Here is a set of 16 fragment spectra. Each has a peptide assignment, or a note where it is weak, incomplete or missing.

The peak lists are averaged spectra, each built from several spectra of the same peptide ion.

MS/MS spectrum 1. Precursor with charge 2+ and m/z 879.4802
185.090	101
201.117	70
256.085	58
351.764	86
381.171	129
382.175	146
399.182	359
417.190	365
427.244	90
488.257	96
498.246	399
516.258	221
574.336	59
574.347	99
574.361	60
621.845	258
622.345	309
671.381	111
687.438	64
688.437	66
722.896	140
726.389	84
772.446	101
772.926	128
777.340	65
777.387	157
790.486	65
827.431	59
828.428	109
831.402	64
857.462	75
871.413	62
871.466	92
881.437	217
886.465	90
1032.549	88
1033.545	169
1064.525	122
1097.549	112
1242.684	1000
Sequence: VDTTVPIEDTIGELKK [fairly high, 90%]
Modified residues: none
Theoretical neutral mass: 1756.9458 Da
Ions assigned: [(1242.68, "y11"), (498.25, "b5-H2O"), (417.19, "b4"), (399.18, "b4-H2O"), (622.35, "y11^2+ iso1"), (621.85, "y11^2+"), (516.26, "b5"), (671.38, "y12^2+"), (772.45, "y14^2+"), (886.47, "y8-NH3"), (1032.55, "y9"), (726.39, "b7"), (687.44, "y6"), (574.36, "y5")]

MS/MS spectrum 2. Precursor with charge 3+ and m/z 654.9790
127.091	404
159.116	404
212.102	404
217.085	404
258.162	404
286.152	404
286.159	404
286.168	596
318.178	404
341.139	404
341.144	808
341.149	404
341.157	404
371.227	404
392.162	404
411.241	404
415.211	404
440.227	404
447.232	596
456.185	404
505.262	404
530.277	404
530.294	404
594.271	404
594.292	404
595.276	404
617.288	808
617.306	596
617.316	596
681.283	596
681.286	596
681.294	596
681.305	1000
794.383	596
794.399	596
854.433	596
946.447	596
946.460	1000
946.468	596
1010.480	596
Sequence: VWLDPNEVSEISM(+15.99)ANSR [fairly high, 90%]
Modified residues: oxidation on M13
Theoretical neutral mass: 1961.9153 Da
Ions assigned: [(946.46, "y9-CH4SO"), (341.14, "PNE internal"), (447.23, "y4"), (617.31, "y6-CH4SO"), (681.29, "y6"), (794.38, "y7"), (854.43, "b7"), (1010.48, "y9"), (258.16, "a2"), (286.15, "b2"), (341.15, "y6^2+"), (594.27, "y5")]

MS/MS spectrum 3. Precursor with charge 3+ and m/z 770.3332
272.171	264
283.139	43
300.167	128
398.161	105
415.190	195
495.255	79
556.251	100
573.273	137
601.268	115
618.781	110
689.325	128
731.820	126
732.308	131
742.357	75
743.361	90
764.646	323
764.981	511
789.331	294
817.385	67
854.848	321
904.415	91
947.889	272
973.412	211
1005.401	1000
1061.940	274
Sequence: WLDWMDTEMKPQDQDGEGK [fairly high, 90%]
Modified residues: none
Theoretical neutral mass: 2307.9776 Da
Ions assigned: [(1005.40, "y17^2+"), (764.98, "precursor-NH3^3+ iso1"), (764.65, "precursor-NH3^3+"), (854.85, "y15^2+"), (789.33, "y14^2+"), (1061.94, "y18^2+"), (947.89, "y16^2+"), (272.17, "a2"), (973.41, "y9"), (415.19, "b3"), (573.27, "a4"), (732.31, "b5"), (300.17, "b2"), (731.82, "y13^2+"), (601.27, "b4")]

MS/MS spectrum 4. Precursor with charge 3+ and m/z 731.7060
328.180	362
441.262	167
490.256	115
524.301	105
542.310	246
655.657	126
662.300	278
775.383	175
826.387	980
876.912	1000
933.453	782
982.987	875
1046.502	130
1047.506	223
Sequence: VEVITPEEHLGDVIGDLN(+0.98)SR [fairly high, 90%]
Modified residues: deamidation on N18
Theoretical neutral mass: 2192.0961 Da
Ions assigned: [(876.91, "y16^2+"), (826.39, "y15^2+"), (982.99, "y18^2+"), (933.45, "y17^2+"), (328.18, "b3"), (662.30, "y6"), (542.31, "b5"), (1047.51, "y19^2+"), (775.38, "y7"), (441.26, "b4"), (1046.50, "y10"), (655.66, "y18^3+"), (490.26, "y4"), (524.30, "b5-H2O")]

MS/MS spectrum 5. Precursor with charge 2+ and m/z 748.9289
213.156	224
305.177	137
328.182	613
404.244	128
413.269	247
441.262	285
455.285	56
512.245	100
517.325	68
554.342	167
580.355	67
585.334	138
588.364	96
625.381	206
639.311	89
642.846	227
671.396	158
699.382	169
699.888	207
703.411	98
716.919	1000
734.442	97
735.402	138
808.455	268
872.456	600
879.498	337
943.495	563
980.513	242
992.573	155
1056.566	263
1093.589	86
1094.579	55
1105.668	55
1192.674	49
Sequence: VLDLIAHM(+15.99)ALVSAK [high, 99%]
Modified residues: oxidation on M8
Theoretical neutral mass: 1495.8432 Da
Ions assigned: [(716.92, "precursor-CH4SO^2+"), (328.18, "b3"), (872.46, "y8"), (943.50, "y9"), (879.50, "y9-CH4SO"), (441.26, "b4"), (808.46, "y8-CH4SO"), (1056.57, "y10"), (413.27, "a4"), (980.51, "b9"), (642.85, "y12^2+"), (213.16, "b2"), (699.89, "y13^2+ iso1"), (625.38, "b6"), (699.38, "y13^2+"), (554.34, "b5"), (671.40, "y7-CH4SO"), (992.57, "y10-CH4SO"), (585.33, "y11^2+"), (735.40, "y7"), (305.18, "y3"), (404.24, "y4"), (588.36, "y6"), (1093.59, "b10"), (517.33, "y5"), (455.29, "LDLI internal"), (1105.67, "y11-CH4SO"), (1094.58, "b10 iso1"), (1192.67, "b11")]

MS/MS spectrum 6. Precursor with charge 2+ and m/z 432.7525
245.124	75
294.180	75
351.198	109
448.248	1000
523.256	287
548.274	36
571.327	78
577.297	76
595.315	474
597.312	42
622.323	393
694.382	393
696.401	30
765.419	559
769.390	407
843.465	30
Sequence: VAVFPGFK [high, 99%]
Modified residues: none
Theoretical neutral mass: 863.4905 Da
Ions assigned: [(448.25, "y4"), (765.42, "y7"), (595.32, "y5"), (694.38, "y6"), (351.20, "y3"), (245.12, "FP internal"), (294.18, "y2")]

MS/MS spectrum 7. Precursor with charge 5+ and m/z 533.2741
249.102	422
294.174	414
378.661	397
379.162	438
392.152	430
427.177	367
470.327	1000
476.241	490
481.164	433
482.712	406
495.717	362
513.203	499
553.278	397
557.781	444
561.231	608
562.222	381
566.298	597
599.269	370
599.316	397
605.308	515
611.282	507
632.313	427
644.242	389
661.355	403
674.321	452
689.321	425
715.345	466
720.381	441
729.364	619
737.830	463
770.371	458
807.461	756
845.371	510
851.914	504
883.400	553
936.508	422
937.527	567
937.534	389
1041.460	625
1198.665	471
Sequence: TVAYHESGHAVAGWFLEHAEPLLK [low, 60%]
Ions assigned: [(470.33, "y4"), (807.46, "y7"), (845.37, "b8"), (720.38, "y12^2+"), (936.51, "y8"), (482.71, "b9-H2O^2+")]

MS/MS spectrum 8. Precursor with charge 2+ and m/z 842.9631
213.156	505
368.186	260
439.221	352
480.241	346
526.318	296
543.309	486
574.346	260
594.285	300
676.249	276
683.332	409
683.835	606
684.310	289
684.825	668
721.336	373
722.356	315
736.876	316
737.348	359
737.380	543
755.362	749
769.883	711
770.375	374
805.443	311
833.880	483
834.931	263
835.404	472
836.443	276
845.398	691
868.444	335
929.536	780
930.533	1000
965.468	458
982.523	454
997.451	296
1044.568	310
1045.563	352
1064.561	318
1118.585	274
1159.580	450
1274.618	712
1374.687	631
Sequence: VLVVDDDPTC(+57.02)LVVLK [fairly high, 90%]
Modified residues: carbamidomethylation on C10
Theoretical neutral mass: 1683.9117 Da
Ions assigned: [(929.54, "y8"), (1274.62, "y11"), (737.38, "y13^2+ iso1"), (213.16, "b2"), (835.40, "b8-H2O"), (1159.58, "y10"), (1045.56, "y9 iso1"), (736.88, "y13^2+"), (1044.57, "y9"), (526.32, "b5")]

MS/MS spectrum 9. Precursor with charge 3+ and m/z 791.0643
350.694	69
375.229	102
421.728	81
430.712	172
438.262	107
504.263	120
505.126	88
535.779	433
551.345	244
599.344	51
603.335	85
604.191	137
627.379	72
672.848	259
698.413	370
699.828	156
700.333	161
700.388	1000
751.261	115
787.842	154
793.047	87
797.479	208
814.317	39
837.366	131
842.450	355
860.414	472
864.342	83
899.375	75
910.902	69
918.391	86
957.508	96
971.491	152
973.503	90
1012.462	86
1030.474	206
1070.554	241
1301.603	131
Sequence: VAAPVLFVC(+57.02)GDGDPLC(+57.02)PVETVR [high, 99%]
Modified residues: carbamidomethylation on C9 and carbamidomethylation on C16
Theoretical neutral mass: 2370.1712 Da
Ions assigned: [(700.39, "y6"), (860.41, "y7"), (535.78, "y9^2+"), (698.41, "b7"), (551.35, "b6"), (1070.55, "y9"), (797.48, "b8"), (430.71, "y7^2+"), (787.84, "y14^2+"), (1301.60, "b13"), (837.37, "y15^2+"), (504.26, "y4"), (438.26, "b5"), (375.23, "y3"), (957.51, "b9"), (973.50, "y8"), (603.34, "y5"), (350.69, "y6^2+"), (910.90, "y16^2+")]

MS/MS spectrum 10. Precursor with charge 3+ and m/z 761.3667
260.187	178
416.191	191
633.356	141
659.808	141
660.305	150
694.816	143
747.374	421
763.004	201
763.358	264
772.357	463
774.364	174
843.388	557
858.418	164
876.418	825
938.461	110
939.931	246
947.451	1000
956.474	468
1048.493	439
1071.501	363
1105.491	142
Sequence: VMGVGAEQAIDYTAEDTEAAIK [fairly high, 90%]
Modified residues: none
Theoretical neutral mass: 2281.0784 Da
Ions assigned: [(947.45, "y9"), (876.42, "y8"), (843.39, "b9"), (956.47, "b10"), (772.36, "b8"), (1048.49, "y10"), (747.37, "y7"), (1071.50, "b11"), (939.93, "y18-NH3^2+"), (260.19, "y2"), (858.42, "y8-H2O"), (938.46, "b10-H2O")]

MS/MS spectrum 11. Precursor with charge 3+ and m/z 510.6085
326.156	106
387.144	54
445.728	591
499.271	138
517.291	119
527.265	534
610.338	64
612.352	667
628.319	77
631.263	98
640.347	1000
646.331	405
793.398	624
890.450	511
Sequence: WRPSIPFEEQLK [fairly high, 90%]
Modified residues: none
Theoretical neutral mass: 1528.8038 Da
Ions assigned: [(640.35, "b5"), (612.35, "a5"), (793.40, "y6"), (445.73, "y7^2+"), (527.27, "b4"), (890.45, "y7"), (646.33, "y5"), (499.27, "a4"), (517.29, "y4"), (326.16, "b2-NH3"), (631.26, "PFEEQ internal"), (628.32, "y5-H2O"), (387.14, "EEQ internal")]

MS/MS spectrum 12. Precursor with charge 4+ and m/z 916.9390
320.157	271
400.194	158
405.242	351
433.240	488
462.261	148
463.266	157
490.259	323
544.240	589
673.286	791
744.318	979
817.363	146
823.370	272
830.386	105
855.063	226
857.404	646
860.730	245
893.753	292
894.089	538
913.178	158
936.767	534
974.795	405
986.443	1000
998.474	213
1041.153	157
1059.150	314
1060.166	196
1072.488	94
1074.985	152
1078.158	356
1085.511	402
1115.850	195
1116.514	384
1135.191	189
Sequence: VGYIGPPADFNYDHEHLGTGPQTLVEIAEGSHPF [fairly high, 90%]
Modified residues: none
Theoretical neutral mass: 3663.7270 Da
Ions assigned: [(986.44, "y9"), (744.32, "y7"), (673.29, "y6"), (857.40, "y8"), (544.24, "y5"), (894.09, "b25^3+ iso1"), (936.77, "b26^3+"), (433.24, "b4"), (1085.51, "y10"), (1078.16, "y30^3+"), (405.24, "a4"), (490.26, "b5"), (1059.15, "y29^3+"), (893.75, "b25^3+"), (320.16, "b3"), (860.73, "b24^3+"), (1060.17, "b30^3+"), (1115.85, "y31^3+"), (400.19, "y3"), (1041.15, "b29^3+"), (462.26, "a5")]

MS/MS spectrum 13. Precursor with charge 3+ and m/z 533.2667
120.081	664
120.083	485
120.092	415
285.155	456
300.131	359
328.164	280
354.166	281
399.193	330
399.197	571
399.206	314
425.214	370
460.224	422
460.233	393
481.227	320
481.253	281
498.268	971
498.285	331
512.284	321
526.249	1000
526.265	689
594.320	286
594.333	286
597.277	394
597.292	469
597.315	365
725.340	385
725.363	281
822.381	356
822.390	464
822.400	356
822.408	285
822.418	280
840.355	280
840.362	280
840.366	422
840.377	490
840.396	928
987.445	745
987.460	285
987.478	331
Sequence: VNNAVLFDQATYDK [high, 99%]
Modified residues: none
Theoretical neutral mass: 1596.7784 Da
Ions assigned: [(526.25, "y4"), (498.27, "b5"), (987.45, "y8"), (120.08, "immonium F"), (399.20, "b4"), (840.38, "y7"), (597.29, "y5"), (285.16, "NAV internal"), (725.34, "y6"), (425.21, "y3"), (300.13, "NNA internal"), (822.38, "y7-H2O"), (594.32, "b6-NH3"), (354.17, "y6-H2O^2+"), (481.25, "b5-NH3"), (328.16, "b3")]

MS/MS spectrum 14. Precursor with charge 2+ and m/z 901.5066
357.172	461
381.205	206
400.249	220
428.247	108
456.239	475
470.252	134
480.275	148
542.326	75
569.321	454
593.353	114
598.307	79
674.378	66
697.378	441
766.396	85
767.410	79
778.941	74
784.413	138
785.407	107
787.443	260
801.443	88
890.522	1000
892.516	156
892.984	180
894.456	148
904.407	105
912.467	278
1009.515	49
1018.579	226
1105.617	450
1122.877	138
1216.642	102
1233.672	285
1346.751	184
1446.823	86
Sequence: VEQVLQSQPSLIVSFK [high, 99%]
Modified residues: none
Theoretical neutral mass: 1800.9985 Da
Ions assigned: [(890.52, "y8"), (456.24, "b4"), (357.17, "b3"), (569.32, "b5"), (1105.62, "y10"), (697.38, "b6"), (1233.67, "y11"), (912.47, "b8"), (787.44, "y14^2+"), (1018.58, "y9"), (381.21, "y3"), (1346.75, "y12"), (892.98, "precursor-NH3^2+"), (894.46, "b8-H2O"), (480.28, "y4"), (784.41, "b7"), (470.25, "EQVL internal"), (593.35, "y5"), (428.25, "a4"), (785.41, "b7 iso1"), (1216.64, "y11-NH3"), (766.40, "b7-H2O"), (767.41, "b7-H2O iso1"), (1009.52, "b9")]

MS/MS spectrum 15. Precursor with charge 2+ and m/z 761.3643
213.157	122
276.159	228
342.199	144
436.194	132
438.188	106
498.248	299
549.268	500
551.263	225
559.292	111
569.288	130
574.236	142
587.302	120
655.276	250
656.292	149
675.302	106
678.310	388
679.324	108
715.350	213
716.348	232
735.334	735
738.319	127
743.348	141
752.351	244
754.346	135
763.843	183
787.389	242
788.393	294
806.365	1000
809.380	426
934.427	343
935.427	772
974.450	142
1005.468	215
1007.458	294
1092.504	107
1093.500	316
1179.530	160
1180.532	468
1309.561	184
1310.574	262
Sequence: VIESSAQ(+0.98)AGELC(+57.02)TR [high, 99%]
Modified residues: deamidation on Q7 and carbamidomethylation on C12
Theoretical neutral mass: 1520.7141 Da
Ions assigned: [(806.37, "y7"), (935.43, "y8"), (735.33, "y6"), (549.27, "y4"), (1180.53, "y11"), (678.31, "y5"), (1093.50, "y10"), (498.25, "b5-H2O"), (788.39, "y7-H2O"), (1310.57, "y12 iso1"), (655.28, "y12^2+"), (752.35, "precursor-H2O^2+"), (787.39, "b8"), (716.35, "b7"), (276.16, "y2"), (1309.56, "y12"), (342.20, "b3"), (436.19, "y3"), (569.29, "b6-H2O"), (213.16, "b2"), (587.30, "b6"), (679.32, "y5 iso1")]

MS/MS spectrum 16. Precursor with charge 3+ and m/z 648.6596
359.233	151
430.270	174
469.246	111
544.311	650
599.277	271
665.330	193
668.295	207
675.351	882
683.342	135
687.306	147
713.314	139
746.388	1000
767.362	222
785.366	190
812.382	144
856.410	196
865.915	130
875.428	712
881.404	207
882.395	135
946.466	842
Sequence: VNPWSVESVAEAMNAALR [high, 99%]
Modified residues: none
Theoretical neutral mass: 1942.9571 Da
Ions assigned: [(746.39, "y7"), (675.35, "y6"), (946.47, "y9"), (875.43, "y8"), (544.31, "y5"), (599.28, "PWSVE internal"), (881.40, "b8-H2O"), (665.33, "b6-H2O"), (430.27, "y4"), (359.23, "y3"), (812.38, "b7"), (882.40, "b8-NH3"), (683.34, "b6"), (865.92, "y16^2+")]

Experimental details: Sample origin: Zea mays. Spectra were acquired by CID fragmentation.